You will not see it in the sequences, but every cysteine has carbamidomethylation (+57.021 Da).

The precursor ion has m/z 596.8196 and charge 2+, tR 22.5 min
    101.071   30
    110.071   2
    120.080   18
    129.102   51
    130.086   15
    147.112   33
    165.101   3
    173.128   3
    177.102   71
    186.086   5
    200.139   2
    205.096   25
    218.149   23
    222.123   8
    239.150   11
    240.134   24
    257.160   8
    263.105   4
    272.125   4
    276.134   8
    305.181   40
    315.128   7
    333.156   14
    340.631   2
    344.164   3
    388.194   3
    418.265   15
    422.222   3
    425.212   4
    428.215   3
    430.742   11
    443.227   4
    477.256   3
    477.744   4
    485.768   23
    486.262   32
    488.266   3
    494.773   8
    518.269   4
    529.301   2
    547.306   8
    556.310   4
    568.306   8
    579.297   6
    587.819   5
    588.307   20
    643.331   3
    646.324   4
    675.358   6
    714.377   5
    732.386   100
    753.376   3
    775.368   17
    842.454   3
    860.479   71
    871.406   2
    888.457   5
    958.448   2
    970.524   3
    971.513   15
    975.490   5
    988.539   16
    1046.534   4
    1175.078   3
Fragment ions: y1 +K (147.112); y2 +A (218.149); y3 +S (305.181); y4 +I (418.265); y5 +E (547.306); y6 +Q (675.358); y7 +G (732.386); y8 +K (860.479); y8++ (430.742); y9 +Q (988.539); y9++ (494.773); y10++ +F (568.306); b2 +GF (205.096); b3 +Q (333.156); b5 +KG (518.269); b6 +Q (646.324); b7 +E (775.368); b7++ (388.194); b8 +I (888.457); b9 +S (975.490); b10 +A (1046.534); y1-H2O (129.102); y1-NH3 (130.086); y2-H2O (200.139); y5-H2O (529.301); y7-H2O (714.377); y9-H2O (970.524); y9-NH3 (971.513); y9-H2O++ (485.768); y9-NH3++ (486.262); b9-NH3 (958.448); a2 (177.102); precursor-H2O++ (587.819); precursor-NH3++ (588.307); int(GQ) (186.086); int(QK) (257.160); int(FQ) (276.134); int(GQE) (315.128); int(GQEI) (428.215); imm Q (101.071); imm F (120.080)
Assignment: GFQKGQEISAK
ID confidence: 0.99
Modifications: none
Molecular formula: C52H85N15O17
Monoisotopic mass: 1191.6248 Da
Mass error: -0.1 ppm
Share of listed intensity explained: 87%
From protein: Starch-binding domain-containing protein 1 (STBD1, O95210)
Protein positions: 154-164
Measured neutral mass: 1191.625 Da
Order taken from the database: none

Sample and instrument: Taxonomy: Homo sapiens. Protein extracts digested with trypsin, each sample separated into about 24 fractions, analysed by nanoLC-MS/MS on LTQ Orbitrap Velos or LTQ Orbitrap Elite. Fragmentation | HCD.